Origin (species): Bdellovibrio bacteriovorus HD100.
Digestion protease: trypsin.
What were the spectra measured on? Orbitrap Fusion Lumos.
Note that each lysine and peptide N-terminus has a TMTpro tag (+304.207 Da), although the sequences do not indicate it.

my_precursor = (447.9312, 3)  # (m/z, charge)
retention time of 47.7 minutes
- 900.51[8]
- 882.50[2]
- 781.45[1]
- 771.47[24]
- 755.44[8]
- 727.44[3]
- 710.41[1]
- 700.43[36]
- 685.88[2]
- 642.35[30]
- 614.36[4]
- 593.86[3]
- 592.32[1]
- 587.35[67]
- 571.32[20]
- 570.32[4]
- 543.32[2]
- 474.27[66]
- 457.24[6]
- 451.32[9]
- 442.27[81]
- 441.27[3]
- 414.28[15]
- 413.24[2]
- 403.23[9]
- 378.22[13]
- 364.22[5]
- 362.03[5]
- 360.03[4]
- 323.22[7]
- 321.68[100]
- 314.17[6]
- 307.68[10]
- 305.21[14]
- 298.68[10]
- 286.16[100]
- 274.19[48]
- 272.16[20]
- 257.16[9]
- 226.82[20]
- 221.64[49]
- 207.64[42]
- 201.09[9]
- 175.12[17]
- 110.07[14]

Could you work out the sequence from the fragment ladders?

The neutral mass of the precursor (m/z 447.9312, 3+) is 1340.772 Da.

y ladder, read from the C-terminal end, beginning with water plus a proton (19.018):
y1 175.12: +156.10 = R
y2 274.19: +99.07 = V
y3 403.23: +129.04 = E
y4 474.27: +71.04 = A
y5 587.35: +113.08 = L/I
y6 700.43: +113.08 = L/I
y7 771.47: +71.04 = A
y8 900.51: +129.04 = E
End of the y ladder to MH+: 441.27 = H with the terminal +304.21

The b series goes from the N-terminus, and its starting value is a proton (1.007):
b1 442.27: +441.26 = H with the terminal +304.21
b2 571.32: +129.05 = E
b3 642.35: +71.03 = A
b4 755.44: +113.09 = L/I

It matches HEALIAEVR, which is 1340.774 Da by calculation. The ladders do not distinguish L from I.

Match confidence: confident
What each peak is: 110.07 = H immonium, 175.12 = y1, 201.09 = internal-EA, 221.64 = b1++, 257.16 = y2-NH3, 274.19 = y2, 286.16 = b2++, 305.21 = cleaved tag, 314.17 = internal-EAL, 321.68 = b3++, 378.22 = b4++, 403.23 = y3, 413.24 = internal-IAEV, 414.28 = a1, 442.27 = b1, 457.24 = y4-NH3, 474.27 = y4, 543.32 = a2, 570.32 = y5-NH3, 571.32 = b2, 587.35 = y5, 614.36 = a3, 642.35 = b3, 700.43 = y6, 727.44 = a4, 755.44 = b4, 771.47 = y7, 882.50 = y8-H2O, 900.51 = y8